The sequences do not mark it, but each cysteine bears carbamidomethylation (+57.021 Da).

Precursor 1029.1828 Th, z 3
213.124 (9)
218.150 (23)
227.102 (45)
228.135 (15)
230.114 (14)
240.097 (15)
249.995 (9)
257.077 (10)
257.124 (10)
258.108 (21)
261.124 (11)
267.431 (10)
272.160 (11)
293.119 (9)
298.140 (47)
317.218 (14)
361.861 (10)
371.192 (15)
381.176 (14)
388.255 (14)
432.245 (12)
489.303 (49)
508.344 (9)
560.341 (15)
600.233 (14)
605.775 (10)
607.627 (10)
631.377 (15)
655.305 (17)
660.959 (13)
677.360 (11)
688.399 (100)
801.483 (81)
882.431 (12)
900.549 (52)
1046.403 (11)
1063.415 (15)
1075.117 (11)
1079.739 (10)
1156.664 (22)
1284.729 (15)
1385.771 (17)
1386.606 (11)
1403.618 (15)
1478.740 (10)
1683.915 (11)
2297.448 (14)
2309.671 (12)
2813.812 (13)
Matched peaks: 218.150 [y2 +AK] | 317.218 [y3 +V] | 388.255 [y4 +A] | 489.303 [y5 +T] | 560.341 [y6 +A] | 631.377 [y7 +A] | 688.399 [y8 +G] | 801.483 [y9 +L] | 900.549 [y10 +V] | 1156.664 [y12 +QQ] | 1284.729 [y13 +Q] | 1385.771 [y14 +T] | 258.108 [b2 +QE] | 371.192 [b3 +I] | 1063.415 [b9] | 1403.618 [b12 +LLN] | 272.160 [y6-NH3++] | 240.097 [b2-H2O] | 600.233 [b5-NH3] | 1386.606 [b12-NH3] | 230.114 [a2] | 227.102 [internal PE] | 228.135 [internal LN] | 257.124 [internal QQ] | 298.140 [internal PEA] | 655.305 [internal PEATQQ]
Candidates:
1. QEIMDACQSLLNPEATQQQVLGAATAVAK (0.99)
Modified residues: only the fixed ones; Molecular formula: C129H217N37O46S2; Precursor error: +1.5 ppm; Intensity explained: 73%; Order taken from the database: Q1-E2, M4-S9, L10-N12, P13-A15, A28-K29

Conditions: The proteins were cleaved with trypsin. Run on Q Exactive.